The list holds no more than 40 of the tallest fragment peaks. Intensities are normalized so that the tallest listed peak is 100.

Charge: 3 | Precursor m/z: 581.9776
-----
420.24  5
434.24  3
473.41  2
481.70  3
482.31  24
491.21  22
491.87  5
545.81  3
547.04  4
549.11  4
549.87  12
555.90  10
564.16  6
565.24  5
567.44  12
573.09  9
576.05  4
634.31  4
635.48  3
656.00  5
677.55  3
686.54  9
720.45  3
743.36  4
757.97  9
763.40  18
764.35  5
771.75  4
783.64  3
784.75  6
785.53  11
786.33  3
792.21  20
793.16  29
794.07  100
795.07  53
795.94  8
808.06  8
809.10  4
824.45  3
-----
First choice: (tmtpro)-EK(tmtpro)DEC(cam)TPTR [confident]
Modified residues: a TMTpro tag on the N-terminus, a TMTpro tag on K2 and carbamidomethylation on C5
Matched intensity: 20%
Bond coverage: 5 of 8
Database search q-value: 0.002
Source protein: U2 snRNP-associated SURP motif-containing protein (U2SURP, O15042)
Species: Homo sapiens
Neutral mass: 1742.911 Da
Assigned peaks:
-----
420.24  5 = unknown
434.24  3 = b1
473.41  2 = unknown
481.70  3 = unknown
482.31  24 = unknown
491.21  22 = b3^2
491.87  5 = unknown
545.81  3 = unknown
547.04  4 = unknown
549.11  4 = unknown
549.87  12 = unknown
555.90  10 = b4^2
564.16  6 = unknown
565.24  5 = unknown
567.44  12 = unknown
573.09  9 = unknown
576.05  4 = unknown
634.31  4 = y5
635.48  3 = unknown
656.00  5 = y8^2
677.55  3 = unknown
686.54  9 = b6^2
720.45  3 = unknown
743.36  4 = unknown
757.97  9 = unknown
763.40  18 = y6
764.35  5 = y6 13C
771.75  4 = unknown
783.64  3 = unknown
784.75  6 = unknown
785.53  11 = b8^2
786.33  3 = unknown
792.21  20 = unknown
793.16  29 = unknown
794.07  100 = unknown
795.07  53 = unknown
795.94  8 = unknown
808.06  8 = unknown
809.10  4 = unknown
824.45  3 = unknown
-----

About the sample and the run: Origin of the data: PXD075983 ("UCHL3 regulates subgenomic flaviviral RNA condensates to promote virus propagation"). Organism of origin: Homo sapiens. The proteins were cleaved with trypsin. The instrument was Q Exactive HF, and the fragmentation method was CID. The fragment scans are low resolution (about ±0.5 m/z).